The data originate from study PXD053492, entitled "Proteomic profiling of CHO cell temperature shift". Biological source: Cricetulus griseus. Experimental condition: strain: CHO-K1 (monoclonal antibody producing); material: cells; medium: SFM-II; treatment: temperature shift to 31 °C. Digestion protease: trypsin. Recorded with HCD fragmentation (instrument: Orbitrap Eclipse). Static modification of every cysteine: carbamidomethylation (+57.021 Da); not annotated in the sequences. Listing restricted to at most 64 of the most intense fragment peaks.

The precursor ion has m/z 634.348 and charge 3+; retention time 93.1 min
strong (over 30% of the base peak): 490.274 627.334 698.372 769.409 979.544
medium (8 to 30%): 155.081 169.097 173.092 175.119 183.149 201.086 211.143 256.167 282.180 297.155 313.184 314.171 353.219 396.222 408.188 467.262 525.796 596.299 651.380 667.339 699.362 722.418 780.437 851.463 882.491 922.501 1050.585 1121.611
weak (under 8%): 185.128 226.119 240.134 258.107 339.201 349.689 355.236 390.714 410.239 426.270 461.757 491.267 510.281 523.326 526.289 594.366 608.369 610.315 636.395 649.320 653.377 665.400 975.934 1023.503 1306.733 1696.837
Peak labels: nothing assigned
Top candidate: no peptide assigned